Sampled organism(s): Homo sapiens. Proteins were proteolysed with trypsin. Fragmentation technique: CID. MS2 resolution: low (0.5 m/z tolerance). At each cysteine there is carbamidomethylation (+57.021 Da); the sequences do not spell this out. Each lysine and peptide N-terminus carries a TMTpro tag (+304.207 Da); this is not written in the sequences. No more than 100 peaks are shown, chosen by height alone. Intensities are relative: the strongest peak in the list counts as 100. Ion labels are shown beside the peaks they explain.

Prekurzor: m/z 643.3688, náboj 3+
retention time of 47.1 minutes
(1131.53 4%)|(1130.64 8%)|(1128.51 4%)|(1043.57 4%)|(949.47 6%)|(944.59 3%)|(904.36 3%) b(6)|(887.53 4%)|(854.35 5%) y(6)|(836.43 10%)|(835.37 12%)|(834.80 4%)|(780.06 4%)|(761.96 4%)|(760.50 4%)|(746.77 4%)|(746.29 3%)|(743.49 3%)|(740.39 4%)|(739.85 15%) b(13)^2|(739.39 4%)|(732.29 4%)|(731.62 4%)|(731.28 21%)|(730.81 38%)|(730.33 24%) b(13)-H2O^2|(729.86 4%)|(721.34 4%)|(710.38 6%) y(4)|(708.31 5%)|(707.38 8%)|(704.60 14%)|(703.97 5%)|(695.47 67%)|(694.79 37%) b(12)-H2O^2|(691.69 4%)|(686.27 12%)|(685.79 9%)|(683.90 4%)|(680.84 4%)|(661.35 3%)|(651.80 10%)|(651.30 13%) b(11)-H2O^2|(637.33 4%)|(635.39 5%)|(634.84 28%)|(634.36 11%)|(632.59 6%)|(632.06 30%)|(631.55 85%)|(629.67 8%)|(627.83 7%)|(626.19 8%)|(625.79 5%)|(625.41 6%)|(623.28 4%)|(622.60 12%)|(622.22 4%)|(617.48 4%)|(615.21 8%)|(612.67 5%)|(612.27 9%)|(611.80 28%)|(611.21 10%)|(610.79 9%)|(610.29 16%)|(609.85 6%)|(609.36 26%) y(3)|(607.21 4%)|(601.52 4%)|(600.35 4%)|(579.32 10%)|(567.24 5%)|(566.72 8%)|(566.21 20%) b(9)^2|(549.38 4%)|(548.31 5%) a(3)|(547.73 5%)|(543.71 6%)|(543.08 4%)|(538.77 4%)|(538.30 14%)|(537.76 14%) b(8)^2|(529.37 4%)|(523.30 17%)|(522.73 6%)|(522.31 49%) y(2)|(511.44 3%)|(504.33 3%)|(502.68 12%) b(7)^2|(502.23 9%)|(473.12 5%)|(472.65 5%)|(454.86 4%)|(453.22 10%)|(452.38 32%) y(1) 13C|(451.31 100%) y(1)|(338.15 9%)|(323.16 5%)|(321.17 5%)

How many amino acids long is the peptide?
14 amino acid residues.

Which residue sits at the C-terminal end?
K (lysine).

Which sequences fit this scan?
LASAQEVAGSTSAK (confident)

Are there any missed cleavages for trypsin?
Missed cleavages: none.

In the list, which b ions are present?
b6, b7, b8, b9 and b13.

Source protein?
UPF0688 protein C1orf174 (C1orf174, Q8IYL3), residues 26 to 39.